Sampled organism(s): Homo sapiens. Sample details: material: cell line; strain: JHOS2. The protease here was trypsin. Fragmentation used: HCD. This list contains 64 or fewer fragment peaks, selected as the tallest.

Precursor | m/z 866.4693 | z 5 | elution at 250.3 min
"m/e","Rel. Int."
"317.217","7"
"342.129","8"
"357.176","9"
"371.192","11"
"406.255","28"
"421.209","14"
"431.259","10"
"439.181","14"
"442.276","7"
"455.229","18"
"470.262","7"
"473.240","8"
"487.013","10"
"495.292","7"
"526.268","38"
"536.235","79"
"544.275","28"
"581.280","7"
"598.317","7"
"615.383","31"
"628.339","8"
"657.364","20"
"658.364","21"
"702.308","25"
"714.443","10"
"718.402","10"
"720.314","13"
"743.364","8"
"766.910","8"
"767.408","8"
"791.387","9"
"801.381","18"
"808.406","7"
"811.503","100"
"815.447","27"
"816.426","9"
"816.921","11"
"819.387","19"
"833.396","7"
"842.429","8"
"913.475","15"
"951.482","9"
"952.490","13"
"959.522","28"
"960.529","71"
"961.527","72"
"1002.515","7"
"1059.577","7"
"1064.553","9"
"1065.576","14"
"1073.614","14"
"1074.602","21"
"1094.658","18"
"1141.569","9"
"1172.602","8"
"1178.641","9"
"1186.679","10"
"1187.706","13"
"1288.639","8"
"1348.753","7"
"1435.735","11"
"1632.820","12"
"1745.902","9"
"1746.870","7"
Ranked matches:
* VNLSQDLEHQLQNIIQ[+0.9840]ELNLEILPPPEDPSVPVALNIGK 0.35
* VNLSQDLEHQLQNIIQELNLEILPPPEDPSVPVALNIGK via the M+1 peak 0.30
* VNLSQDLEHQLQNIIQELN[+0.9840]LEILPPPEDPSVPVALNIGK 0.25
Protein: ATP-dependent RNA helicase A (DHX9, Q08211)
Taxon: Homo sapiens
Explained peaks (first sequence):
  317.217 y3
  431.259 y4
  615.383 y6
  714.443 y7
  811.503 y8
  406.255 y8²⁺
  1094.658 y11
  718.402 y14²⁺
  766.910 y15²⁺
  815.447 y16²⁺
  1348.753 y25²⁺
  1632.820 b14
  816.921 b14²⁺
  1745.902 b15
  1002.515 b17²⁺
  1172.602 b20²⁺
  808.406 b14-NH3²⁺
  342.129 internal PED
  357.176 internal QDL
  421.209 internal PPPE
  439.181 internal PPED
  470.262 internal NIIQ[+0.9840]
  495.292 internal PVALN
  536.235 internal PPPED
  767.408 y15²⁺+i